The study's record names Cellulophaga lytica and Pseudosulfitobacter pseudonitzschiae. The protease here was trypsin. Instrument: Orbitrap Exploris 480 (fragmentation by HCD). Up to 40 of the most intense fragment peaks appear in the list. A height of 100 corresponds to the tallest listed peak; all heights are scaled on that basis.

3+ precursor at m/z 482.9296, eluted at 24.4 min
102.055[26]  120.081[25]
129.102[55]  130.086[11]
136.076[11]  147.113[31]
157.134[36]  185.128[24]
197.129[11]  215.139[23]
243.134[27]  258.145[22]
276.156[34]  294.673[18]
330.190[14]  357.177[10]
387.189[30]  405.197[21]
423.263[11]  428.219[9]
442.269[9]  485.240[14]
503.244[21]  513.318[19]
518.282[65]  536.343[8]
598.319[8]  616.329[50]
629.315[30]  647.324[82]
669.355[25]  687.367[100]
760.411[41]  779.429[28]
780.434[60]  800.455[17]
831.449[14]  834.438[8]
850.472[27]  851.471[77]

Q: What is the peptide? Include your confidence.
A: SGTKELALELEEK (99%)

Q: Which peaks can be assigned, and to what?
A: 102.055: Imm-E, 129.102: y1-H2O, 130.086: y1-NH3, 147.113: y1, 215.139: internal EL-CO, 243.134: internal EL, 258.145: y2-H2O, 276.156: y2, 357.177: b4-NH3, 387.189: y3-H2O, 405.197: y3, 442.269: internal KELA, 485.240: b5-H2O, 503.244: b5, 518.282: y4, 598.319: b6-H2O, 616.329: b6, 629.315: y5-H2O, 647.324: y5, 669.355: b7-H2O, 687.367: b7, 760.411: y6, 800.455: b8, 831.449: y7
Likely co-fragmented peptide: IANELYLK [z=2] - 185.128: b2, 423.263: y3, 536.343: y4, 779.429: y6, 850.472: y7